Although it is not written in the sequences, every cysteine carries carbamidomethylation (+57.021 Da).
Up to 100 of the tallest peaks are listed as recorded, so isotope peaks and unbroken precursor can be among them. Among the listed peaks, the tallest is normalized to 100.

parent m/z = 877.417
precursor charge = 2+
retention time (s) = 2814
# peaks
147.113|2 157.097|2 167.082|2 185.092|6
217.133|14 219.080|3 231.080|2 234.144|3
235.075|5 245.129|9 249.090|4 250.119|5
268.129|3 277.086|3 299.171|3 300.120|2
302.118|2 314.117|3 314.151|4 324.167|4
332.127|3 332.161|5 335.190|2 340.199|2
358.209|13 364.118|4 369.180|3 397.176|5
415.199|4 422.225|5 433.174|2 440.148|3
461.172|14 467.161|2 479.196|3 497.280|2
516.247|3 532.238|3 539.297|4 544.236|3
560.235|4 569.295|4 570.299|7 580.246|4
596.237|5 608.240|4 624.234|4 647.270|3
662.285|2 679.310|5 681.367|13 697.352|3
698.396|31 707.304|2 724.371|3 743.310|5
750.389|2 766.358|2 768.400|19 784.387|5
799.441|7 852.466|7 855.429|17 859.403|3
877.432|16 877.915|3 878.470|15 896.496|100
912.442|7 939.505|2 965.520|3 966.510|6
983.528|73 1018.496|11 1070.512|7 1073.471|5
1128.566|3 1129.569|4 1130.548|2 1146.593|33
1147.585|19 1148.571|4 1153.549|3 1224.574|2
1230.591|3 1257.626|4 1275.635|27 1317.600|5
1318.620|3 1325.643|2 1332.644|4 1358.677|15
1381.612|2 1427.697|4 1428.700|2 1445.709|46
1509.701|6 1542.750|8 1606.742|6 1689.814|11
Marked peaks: 147.113 (y1), 358.209 (y4), 698.396 (y7), 799.441 (y8), 896.496 (y9), 983.528 (y10), 1146.593 (y11), 1275.635 (y12), 1509.701 (y14), 1606.742 (y15), 245.129 (b2), 332.161 (b3), 479.196 (b4), 608.240 (b5), 340.199 (y4-H2O), 497.280 (y5-NH3), 681.367 (y7-NH3), 965.520 (y10-H2O), 1129.569 (y11-NH3), 1257.626 (y12-H2O), 1358.677 (y13-CH4SO), 1445.709 (y14-CH4SO), 1542.750 (y15-CH4SO), 314.151 (b3-H2O), 415.199 (b4-CH4SO), 707.304 (b6-CH4SO), 217.133 (a2), 580.246 (a5), 157.097 (int. PS-CO), 167.082 (int. PS-H2O), 185.092 (int. PS), 235.075 (int. SM[Oxidation]), 249.090 (int. M[Oxidation]E-CO), 277.086 (int. M[Oxidation]E), 314.117 (int. PSM[Oxidation]-H2O), 332.127 (int. PSM[Oxidation]), 364.118 (int. SM[Oxidation]E), 440.148 (int. M[Oxidation]EY), 461.172 (int. PSM[Oxidation]E), 539.297 (int. PTPSR), 624.234 (int. PSM[Oxidation]EY)
First choice: FPSM[Oxidation]EYSPTPSRPGGK
Chance of being right: 99%
Modified residues: oxidation on M4 | Monoisotopic mass: 1752.8141 Da | From protein: Uncharacterized protein (g.18179, A0A1B6FYU9) | Order not shown by the fragments: P10-R12, P13-G15

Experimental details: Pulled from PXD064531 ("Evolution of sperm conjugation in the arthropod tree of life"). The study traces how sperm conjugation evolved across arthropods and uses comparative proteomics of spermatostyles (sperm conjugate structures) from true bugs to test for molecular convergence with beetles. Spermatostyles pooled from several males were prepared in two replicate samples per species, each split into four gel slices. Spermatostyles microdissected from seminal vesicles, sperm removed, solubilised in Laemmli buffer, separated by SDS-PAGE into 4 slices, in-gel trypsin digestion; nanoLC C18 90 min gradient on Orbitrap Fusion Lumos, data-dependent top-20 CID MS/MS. Sample conditions: organism: Cuerna striata; material: spermatostyles (pooled from several males); extract: SDS-PAGE gel slice, in-gel tryptic digest; fraction: gel slice 2. Proteins were cut into peptides with trypsin. Instrument of acquisition: Orbitrap Fusion Lumos.